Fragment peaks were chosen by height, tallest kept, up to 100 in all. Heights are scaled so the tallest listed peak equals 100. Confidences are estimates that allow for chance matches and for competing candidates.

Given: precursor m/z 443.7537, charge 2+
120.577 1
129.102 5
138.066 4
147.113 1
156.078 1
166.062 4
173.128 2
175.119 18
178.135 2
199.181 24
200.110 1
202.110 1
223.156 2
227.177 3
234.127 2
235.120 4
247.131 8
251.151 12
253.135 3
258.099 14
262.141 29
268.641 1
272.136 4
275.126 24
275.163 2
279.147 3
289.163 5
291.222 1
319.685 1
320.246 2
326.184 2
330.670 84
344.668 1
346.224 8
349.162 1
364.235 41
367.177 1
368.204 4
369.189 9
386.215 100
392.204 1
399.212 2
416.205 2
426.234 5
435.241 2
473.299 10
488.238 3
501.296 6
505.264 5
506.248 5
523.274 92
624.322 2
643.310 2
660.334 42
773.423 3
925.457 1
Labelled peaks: y1 at 175.119; a2 at 199.181; b2 at 227.177; HP internal at 235.120; HH-CO internal at 247.131; b4(2+) at 251.151; y4(2+) at 262.141; y2-NH3 at 272.136; HH internal at 275.126; y2 at 289.163; y5(2+) at 330.670; b3-H2O at 346.224; HPN internal at 349.162; b3 at 364.235; y3-H2O at 368.204; y3-NH3 at 369.189; y3 at 386.215; prec-NH3(2+) at 435.241; a4 at 473.299; b4 at 501.296; y4-H2O at 505.264; y4-NH3 at 506.248; y4 at 523.274; y5-NH3 at 643.310; y5 at 660.334; y6 at 773.423
Likeliest peptide: LLHHPNR [0.99]
Elemental formula: C39H63N15O9
Monoisotopic mass: 885.4933 Da
Precursor mass error: -0.5 ppm
Explained intensity: 88%
Order taken from the database: none

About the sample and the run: The sample was prepared from Dicentrarchus labrax. The sample: material: blood serum. Peptides were produced with trypsin as the protease. Run on Orbitrap Exploris 480.